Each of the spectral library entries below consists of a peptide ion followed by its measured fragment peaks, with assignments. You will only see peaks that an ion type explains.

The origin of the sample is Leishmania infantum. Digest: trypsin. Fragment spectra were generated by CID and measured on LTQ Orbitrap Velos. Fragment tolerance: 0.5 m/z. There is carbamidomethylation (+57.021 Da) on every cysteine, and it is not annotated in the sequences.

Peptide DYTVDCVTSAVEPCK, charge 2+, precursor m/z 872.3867
- 362.2:113 "b3-18"
- 404.2:998 "y3"
- 405.3:133 "y3+i"
- 461.3:196 "b4-18"
- 533.2:650 "y4"
- 534.2:162 "y4+i"
- 632.4:197 "y5"
- 703.4:394 "y6"
- 704.4:93 "y6+i"
- 733.5:386 "y13(2+)"
- 790.4:381 "y7"
- 791.5:149 "y7+i"
- 835.4:199 "b7-18"
- 891.5:501 "y8"
- 892.5:284 "y8+i"
- 990.5:149 "y9"
- 991.6:108 "y9+i"
- 1041.4:131 "b9"
- 1094.6:287 "b10-18"
- 1095.5:135 "b10-18+i"
- 1112.5:122 "b10"
- 1150.6:285 "y10"
- 1193.6:495 "b11-18"
- 1194.6:294 "b11-18+i"
- 1211.6:831 "b11"
- 1212.7:293 "b11+i"
- 1265.7:640 "y11"
- 1266.6:515 "y11+i"
- 1340.6:999 "b12"
- 1341.6:624 "b12+i"
- 1364.8:155 "y12"
Certainty: 99%